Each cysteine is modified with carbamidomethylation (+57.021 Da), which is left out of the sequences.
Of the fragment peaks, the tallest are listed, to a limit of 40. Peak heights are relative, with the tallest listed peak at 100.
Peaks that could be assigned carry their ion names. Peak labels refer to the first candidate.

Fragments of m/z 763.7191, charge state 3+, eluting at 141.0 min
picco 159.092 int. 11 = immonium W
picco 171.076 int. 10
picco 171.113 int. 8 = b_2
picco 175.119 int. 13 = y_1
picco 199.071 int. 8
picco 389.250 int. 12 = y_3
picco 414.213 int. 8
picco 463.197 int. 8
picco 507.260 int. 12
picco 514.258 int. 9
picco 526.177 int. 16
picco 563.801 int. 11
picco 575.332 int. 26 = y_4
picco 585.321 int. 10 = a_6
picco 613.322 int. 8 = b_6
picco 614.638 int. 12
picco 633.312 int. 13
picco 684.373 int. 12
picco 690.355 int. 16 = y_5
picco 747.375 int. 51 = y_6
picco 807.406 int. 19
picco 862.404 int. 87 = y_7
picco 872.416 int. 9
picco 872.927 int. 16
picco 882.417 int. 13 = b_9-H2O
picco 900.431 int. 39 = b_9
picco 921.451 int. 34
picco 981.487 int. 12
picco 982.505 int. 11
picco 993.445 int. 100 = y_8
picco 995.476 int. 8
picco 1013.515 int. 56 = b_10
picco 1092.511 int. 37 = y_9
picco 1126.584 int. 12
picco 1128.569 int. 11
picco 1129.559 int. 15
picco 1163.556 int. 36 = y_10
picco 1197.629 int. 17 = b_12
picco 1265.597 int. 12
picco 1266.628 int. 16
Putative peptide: IGDEVVASELLAVMDGDWTLR
P(correct): 0.99
Molecular formula: C100H161N25O34S
Calculated monoisotopic mass: 2288.1358 Da
Cleavages seen: 13 of 20
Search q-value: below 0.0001
Precursor neutral mass: 2288.135 Da

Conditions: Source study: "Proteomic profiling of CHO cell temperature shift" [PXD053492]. The sample derives from Cricetulus griseus. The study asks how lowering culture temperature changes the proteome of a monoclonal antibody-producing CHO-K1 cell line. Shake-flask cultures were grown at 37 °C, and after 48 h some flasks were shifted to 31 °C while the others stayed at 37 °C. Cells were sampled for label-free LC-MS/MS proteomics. Recorded for this sample: strain: CHO-K1 (monoclonal antibody producing); material: cells; medium: SFM-II; treatment: 37 °C (no shift). The digestion used trypsin. Which instrument and fragmentation? Orbitrap Eclipse and HCD.